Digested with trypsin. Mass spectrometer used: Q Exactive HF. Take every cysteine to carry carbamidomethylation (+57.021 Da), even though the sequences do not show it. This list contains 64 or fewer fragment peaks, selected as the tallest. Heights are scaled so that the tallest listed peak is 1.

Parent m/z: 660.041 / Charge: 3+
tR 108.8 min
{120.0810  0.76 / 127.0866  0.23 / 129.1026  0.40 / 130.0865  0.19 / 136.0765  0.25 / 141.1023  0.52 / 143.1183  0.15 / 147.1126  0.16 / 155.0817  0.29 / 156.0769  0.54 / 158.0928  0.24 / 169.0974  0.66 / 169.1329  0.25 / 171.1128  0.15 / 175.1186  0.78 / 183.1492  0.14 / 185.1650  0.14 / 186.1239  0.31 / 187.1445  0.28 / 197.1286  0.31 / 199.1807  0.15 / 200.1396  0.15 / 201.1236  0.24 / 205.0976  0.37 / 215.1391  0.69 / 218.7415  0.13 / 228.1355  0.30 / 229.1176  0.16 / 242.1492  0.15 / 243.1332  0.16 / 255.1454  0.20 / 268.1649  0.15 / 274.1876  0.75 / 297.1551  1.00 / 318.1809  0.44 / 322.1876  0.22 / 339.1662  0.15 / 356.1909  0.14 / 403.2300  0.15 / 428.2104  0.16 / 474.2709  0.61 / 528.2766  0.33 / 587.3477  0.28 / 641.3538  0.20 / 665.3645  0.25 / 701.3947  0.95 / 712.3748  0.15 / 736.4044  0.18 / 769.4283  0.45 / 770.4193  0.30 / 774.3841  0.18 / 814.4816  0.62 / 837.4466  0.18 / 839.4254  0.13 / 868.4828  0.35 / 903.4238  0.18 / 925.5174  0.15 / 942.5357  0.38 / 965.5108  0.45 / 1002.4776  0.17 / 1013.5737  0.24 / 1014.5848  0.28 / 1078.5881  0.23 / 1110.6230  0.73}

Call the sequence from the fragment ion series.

Precursor record: m/z 660.041 | charge 3+ | neutral mass 1977.101 Da.

y ladder, starting at 19.018 for water plus a proton, read from the C-terminus:
y1 175.1186: +156.1008 = R
y2 274.1876: +99.0690 = V
y3 403.2300: +129.0424 = E
y4 474.2709: +71.0409 = A
y5 587.3477: +113.0768 = L/I
y6 701.3947: +114.0470 = N
y7 814.4816: +113.0869 = L/I
y8 942.5357: +128.0541 = Q
y9 1013.5737: +71.0380 = A
y10 1110.6230: +97.0493 = P
From the last y ion up to MH+: 867.49 = residues left unassigned

Series: b; read from: N-terminus; start: a proton (1.007):
b ion 528.2766: +527.2693 = residues left unassigned
b ion 641.3538: +113.0772 = L/I
b ion 769.4283: +128.0745 = a gap consistent with Q, or A + G
b ion 868.4828: +99.0545 = V

Together the steps give <527.2693>L<128.0745>VPAQLNLAEVR, with each open stretch written as its mass. Each L may be isoleucine.

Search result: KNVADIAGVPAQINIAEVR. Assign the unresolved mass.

527.2693 Da is KNVAD, whose residues add up to 527.270.
128.0745 Da is AG, whose residues add up to 128.059.
Calculated mass 1977.101 Da; observed 1977.101 Da.

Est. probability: 0.99
Matched peaks: y1 +R (175.1186); y2 +V (274.1876); y3 +E (403.2300); y4 +A (474.2709); y5 +I (587.3477); y6 +N (701.3947); y7 +I (814.4816); y8 +Q (942.5357); y9 +A (1013.5737); y10 +P (1110.6230); y18²⁺ (925.5174); b5 (528.2766); b6 +I (641.3538); b8 +AG (769.4283); b9 +V (868.4828); y1-NH3 (158.0928); internal-AGV (228.1355); internal-IAG (242.1492); internal-VPA (268.1649); internal-PAQ (297.1551); internal-QIN (356.1909); internal-NIAE (428.2104); y9 isotope (1014.5848)